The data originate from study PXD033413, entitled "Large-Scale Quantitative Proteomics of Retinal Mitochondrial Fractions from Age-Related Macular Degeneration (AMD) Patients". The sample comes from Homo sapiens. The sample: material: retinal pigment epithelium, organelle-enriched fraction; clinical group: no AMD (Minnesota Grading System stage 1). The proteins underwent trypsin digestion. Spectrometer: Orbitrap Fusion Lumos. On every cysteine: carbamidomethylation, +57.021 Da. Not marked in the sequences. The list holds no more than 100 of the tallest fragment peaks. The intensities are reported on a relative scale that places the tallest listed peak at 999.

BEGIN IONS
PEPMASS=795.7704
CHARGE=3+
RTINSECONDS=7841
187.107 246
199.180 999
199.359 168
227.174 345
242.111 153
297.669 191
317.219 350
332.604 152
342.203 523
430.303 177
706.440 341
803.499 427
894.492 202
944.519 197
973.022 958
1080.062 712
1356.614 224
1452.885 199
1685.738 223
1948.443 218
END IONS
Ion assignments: 317.219 is y3; 430.303 is y4; 706.440 is y6; 803.499 is y7; 944.519 is y16^2; 973.022 is y17^2; 1080.062 is y19^2; 227.174 is b2; 342.203 is b3; 199.180 is a2
Rank 1: LLDVGTNNEELLRDPLYIGLK
Chance of being right: 0.90
Modified residues: none | Monoisotopic mass: 2384.2951 Da | From protein: NADP-dependent malic enzyme, mitochondrial (ME3, Q16798) | Observed mass: 2384.289 Da